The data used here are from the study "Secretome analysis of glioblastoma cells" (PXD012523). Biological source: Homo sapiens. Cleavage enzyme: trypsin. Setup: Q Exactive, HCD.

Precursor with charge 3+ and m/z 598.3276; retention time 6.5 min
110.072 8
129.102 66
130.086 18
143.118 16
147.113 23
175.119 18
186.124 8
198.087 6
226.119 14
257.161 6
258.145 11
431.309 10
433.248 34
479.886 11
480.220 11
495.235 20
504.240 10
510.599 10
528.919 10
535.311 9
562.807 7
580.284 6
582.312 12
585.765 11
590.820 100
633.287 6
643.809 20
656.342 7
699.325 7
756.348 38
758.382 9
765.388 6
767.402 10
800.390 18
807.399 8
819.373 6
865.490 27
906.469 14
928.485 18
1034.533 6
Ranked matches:
* AVAREESGKPGAH[Carbamidomethyl]VTVK, outside chance, 35%
Observed mass: 1791.961 Da
Peak annotations:
- y1-H2O, 129.10
- y8++, 433.25
- y8, 865.49
- y1, 147.11
- b9, 928.49
- y1-NH3, 130.09
- b8, 800.39
- a2, 143.12
- int PGA, 226.12
- imm(H), 110.07
- b6, 656.34
- b15-H2O++, 765.39